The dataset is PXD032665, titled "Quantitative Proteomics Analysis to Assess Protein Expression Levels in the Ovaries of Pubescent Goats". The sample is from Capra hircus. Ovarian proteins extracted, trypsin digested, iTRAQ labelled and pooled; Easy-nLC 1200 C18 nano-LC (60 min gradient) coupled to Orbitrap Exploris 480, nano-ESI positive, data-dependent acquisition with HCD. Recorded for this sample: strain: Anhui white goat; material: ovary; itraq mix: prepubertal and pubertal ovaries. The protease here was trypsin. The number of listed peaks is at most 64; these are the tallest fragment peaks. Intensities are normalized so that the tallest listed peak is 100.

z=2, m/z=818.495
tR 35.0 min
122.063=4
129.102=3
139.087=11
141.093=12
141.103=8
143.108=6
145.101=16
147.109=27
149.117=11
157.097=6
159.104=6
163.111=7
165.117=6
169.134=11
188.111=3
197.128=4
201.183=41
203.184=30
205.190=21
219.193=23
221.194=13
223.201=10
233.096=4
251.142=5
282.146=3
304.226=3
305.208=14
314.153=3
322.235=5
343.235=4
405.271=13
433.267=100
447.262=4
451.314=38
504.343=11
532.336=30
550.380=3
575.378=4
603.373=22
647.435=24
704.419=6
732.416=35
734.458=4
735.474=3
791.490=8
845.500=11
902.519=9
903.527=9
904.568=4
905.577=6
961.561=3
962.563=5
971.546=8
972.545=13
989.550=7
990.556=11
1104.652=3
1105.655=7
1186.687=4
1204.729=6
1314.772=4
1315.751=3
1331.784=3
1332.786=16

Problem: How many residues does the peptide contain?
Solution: Its length is 10 residues.

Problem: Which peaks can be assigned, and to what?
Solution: 433.267 (b1+), 451.314 (y1+), 732.416 (b4+), 532.336 (b2+), 647.435 (y3+), 603.373 (b3+), 405.271 (a1+), 504.343 (a2+), 845.500 (b5+), 169.134 (internal PV-CO), 903.527 (b6+ M+1), 902.519 (b6+), 791.490 (y5+), 971.546 (b7-H2O+), 989.550 (b7+), 704.419 (a4+), 197.128 (internal PV), 734.458 (y4+), 904.568 (y6+), 1186.687 (y9-NH3+), 575.378 (a3+), 1104.652 (y8+), 961.561 (a7+), 550.380 (y2+)

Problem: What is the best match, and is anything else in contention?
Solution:
#1 [iTRAQ8plex]-QVAELGSPVK[iTRAQ8plex] (99%)

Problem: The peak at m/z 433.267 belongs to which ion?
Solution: The ion observed at m/z 433.267 is b1+. It represents the first residue (Q), charge 1+.